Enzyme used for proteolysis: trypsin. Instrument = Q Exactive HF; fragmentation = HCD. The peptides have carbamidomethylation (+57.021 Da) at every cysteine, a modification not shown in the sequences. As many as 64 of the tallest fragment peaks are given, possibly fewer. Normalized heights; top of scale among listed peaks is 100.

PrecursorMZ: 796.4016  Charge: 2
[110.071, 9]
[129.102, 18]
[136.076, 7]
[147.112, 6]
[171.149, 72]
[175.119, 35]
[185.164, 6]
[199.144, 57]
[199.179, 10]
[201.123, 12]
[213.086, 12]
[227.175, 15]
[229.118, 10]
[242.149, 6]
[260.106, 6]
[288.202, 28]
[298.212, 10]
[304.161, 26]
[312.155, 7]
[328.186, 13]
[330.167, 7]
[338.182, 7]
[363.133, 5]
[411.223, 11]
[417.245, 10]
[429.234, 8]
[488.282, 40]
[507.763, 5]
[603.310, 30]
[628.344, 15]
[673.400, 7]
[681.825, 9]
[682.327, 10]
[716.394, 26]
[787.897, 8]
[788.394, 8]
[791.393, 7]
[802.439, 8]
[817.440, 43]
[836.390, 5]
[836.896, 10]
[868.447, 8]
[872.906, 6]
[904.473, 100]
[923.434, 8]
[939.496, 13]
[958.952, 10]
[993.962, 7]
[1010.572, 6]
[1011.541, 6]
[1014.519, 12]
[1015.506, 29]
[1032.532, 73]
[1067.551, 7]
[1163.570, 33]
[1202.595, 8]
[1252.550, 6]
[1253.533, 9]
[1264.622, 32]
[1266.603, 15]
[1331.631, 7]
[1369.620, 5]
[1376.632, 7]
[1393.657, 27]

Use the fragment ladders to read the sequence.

A precursor at m/z 796.4016 with charge 2+ means a neutral mass of 1590.789 Da.

The y series goes from the C-terminus, and its starting value is water plus a proton (19.018):
y1 175.119: +156.101 = R
y2 288.202: +113.083 = L/I
y3 417.245: +129.043 = E
y4 488.282: +71.037 = A
y5 603.310: +115.028 = D
y6 716.394: +113.084 = L/I
y7 817.440: +101.046 = T
y8 904.473: +87.033 = S
y9 1032.532: +128.059 = Q
y10 1163.570: +131.038 = M
y11 1264.622: +101.052 = T
y12 1393.657: +129.035 = E
Delta (MH+ - last y): 198.14 = a gap consistent with V + V

b ladder (N-terminus first), start = proton (1.007):
b2 199.144: +198.137 = a gap consistent with V + V
b3 328.186: +129.042 = E
b4 429.234: +101.048 = T

Combined: [198.137 Da]ETMQSTLDAELR. These steps give only the mass of each gap. L stands for leucine or isoleucine, which have the same mass.

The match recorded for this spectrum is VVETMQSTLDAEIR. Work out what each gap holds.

198.137 Da is VV, whose residues add up to 198.137.
The whole peptide comes to 1590.792 Da, against 1590.789 measured.

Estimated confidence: high, 99%
Identified fragments: y1 (175.12); y2 (288.20); y3 (417.25); y4 (488.28); y5 (603.31); y6 (716.39); y7 (817.44); y8 (904.47); y9 (1032.53); y10 (1163.57); y11 (1264.62); y12 (1393.66); b2 (199.14); b3 (328.19); b4 (429.23); y9-H2O (1014.52); y9-NH3 (1015.51); y9-H2O++ (507.76); y12-NH3 (1376.63); b4-H2O (411.22); a2 (171.15); precursor-NH3++ (787.90); int(VE-CO) (201.12); int(VE) (229.12); int(MQ) (260.11); int(VET-H2O) (312.16); int(VET) (330.17); precursor-NH3++ 13C (788.39)